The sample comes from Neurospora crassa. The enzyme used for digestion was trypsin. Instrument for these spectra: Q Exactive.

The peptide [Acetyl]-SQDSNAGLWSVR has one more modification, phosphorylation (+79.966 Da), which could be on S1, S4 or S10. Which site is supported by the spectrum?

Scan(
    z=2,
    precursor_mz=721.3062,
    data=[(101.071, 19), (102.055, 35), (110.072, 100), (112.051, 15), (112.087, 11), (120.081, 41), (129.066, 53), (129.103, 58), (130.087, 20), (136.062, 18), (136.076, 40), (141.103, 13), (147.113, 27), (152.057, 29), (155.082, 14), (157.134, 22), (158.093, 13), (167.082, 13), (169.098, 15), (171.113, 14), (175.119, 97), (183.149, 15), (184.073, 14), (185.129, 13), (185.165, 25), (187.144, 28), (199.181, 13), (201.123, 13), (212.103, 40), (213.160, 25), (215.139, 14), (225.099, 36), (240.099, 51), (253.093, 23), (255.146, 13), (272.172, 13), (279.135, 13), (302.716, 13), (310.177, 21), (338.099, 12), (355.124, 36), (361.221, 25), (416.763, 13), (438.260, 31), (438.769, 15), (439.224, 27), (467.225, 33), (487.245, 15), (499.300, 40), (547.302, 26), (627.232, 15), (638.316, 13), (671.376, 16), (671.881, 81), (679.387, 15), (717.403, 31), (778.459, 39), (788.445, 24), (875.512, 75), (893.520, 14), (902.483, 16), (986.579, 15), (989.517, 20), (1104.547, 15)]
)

With the modification on S1 there is a fit to y(9) at 989.517 and y(10) at 1104.547; with it on S4 there is not. Agreement with y(3) at 361.221, y(4) at 547.302 and y(6) at 717.403 is found for S1 but not for S10. Modification site S1, peptide [Acetyl]-S[Phospho]QDSNAGLWSVR.

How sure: almost certain, 99%
What each peak is:
175.119	y(1) +R
361.221	y(3) +SV
547.302	y(4) +W
717.403	y(6) +GL
788.445	y(7) +A
902.483	y(8) +N
989.517	y(9) +S
1104.547	y(10) +D
158.093	y(1)-NH3
240.099	b(2)-H3PO4
355.124	b(3)-H3PO4
627.232	b(6)-H3PO4
101.071	immonium Q
112.087	immonium R-NH3